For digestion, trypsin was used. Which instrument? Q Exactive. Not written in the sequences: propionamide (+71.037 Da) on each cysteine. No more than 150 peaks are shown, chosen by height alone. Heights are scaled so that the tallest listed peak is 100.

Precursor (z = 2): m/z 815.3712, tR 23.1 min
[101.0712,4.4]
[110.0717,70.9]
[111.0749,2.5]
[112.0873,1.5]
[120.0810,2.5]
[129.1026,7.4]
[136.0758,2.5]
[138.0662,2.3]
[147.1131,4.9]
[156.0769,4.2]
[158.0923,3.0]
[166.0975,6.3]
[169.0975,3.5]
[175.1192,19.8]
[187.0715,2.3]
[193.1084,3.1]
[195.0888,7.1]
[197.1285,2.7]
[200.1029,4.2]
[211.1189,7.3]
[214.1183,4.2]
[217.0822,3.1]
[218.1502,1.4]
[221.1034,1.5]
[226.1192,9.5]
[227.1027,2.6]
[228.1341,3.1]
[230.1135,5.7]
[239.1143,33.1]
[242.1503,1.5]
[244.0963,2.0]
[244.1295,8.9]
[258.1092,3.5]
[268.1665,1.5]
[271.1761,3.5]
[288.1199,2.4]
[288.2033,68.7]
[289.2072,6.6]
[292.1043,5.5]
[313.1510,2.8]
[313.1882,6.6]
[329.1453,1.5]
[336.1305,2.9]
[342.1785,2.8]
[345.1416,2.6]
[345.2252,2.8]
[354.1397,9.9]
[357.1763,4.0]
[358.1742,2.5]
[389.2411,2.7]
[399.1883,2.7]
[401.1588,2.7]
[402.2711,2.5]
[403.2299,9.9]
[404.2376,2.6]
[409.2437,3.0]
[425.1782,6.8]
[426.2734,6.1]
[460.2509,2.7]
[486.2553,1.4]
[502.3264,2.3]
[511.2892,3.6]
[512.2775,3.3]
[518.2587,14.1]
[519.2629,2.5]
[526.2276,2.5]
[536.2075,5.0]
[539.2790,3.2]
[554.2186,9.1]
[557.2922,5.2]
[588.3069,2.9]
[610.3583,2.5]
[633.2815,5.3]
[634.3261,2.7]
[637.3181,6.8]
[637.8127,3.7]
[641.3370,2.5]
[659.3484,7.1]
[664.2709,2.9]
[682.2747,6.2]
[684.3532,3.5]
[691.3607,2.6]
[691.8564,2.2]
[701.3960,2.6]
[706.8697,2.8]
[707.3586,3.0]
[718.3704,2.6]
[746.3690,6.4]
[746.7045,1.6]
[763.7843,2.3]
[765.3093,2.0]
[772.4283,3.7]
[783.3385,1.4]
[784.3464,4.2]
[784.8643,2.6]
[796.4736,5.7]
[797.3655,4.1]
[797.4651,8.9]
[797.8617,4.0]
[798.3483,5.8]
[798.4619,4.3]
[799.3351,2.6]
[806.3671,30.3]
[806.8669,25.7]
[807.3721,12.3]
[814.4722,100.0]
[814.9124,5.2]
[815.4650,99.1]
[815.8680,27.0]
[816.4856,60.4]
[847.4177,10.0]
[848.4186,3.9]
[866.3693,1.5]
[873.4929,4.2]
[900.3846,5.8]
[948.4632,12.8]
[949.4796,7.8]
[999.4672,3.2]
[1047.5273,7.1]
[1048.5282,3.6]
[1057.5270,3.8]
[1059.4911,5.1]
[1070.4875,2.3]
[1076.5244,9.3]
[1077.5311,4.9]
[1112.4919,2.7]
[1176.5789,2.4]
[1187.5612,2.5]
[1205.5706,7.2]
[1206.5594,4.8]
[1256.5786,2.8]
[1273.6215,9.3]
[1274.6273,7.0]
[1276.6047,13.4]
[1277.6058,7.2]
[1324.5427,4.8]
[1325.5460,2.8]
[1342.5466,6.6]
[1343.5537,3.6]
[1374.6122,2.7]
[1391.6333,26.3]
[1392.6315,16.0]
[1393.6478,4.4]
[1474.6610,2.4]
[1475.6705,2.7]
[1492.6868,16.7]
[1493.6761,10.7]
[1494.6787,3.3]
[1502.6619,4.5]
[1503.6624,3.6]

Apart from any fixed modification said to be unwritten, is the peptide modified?
None.

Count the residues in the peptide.
Number of residues: 14.

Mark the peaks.
175.1192,y1 +R
288.2033,y2 +L
403.2299,y3 +D
518.2587,y4 +D
633.2815,y5 +D
746.3690,y6 +L
847.4177,y7 +T
948.4632,y8 +T
1076.5244,y9 +Q
1205.5706,y10 +E
1276.6047,y11 +A
1391.6333,y12 +D
1492.6868,y13 +T
239.1143,b2 +HT
354.1397,b3 +D
425.1782,b4 +A
554.2186,b5 +E
682.2747,b6 +Q
1112.4919,b10
1342.5466,b12 +DD
158.0923,y1-NH3
271.1761,y2-NH3
1059.4911,y9-NH3
1187.5612,y10-H2O
1374.6122,y12-NH3
1474.6610,y13-H2O
221.1034,b2-H2O
336.1305,b3-H2O
536.2075,b5-H2O
664.2709,b6-H2O
765.3093,b7-H2O
866.3693,b8-H2O
1324.5427,b12-H2O
211.1189,a2
526.2276,a5
806.3671,parent-H2O^2
187.0715,int. DA
217.0822,int. TD
230.1135,int. QT
258.1092,int. EQ
288.1199,int. TDA
329.1453,int. AEQ
101.0712,imm Q
110.0717,imm H
112.0873,imm R-NH3
111.0749,imm H+i
289.2072,y2+i
519.2629,y4+i
806.8669,parent-H2O^2+i
807.3721,parent-H2O^2+2i
848.4186,y7+i
1077.5311,y9+i
1277.6058,y11+i
1325.5460,b12-H2O+i
1343.5537,b12+i
1392.6315,y12+i
1475.6705,y13-H2O+i

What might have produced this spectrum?
HTDAEQTTLDDDLR
Confidence in the match: 0.99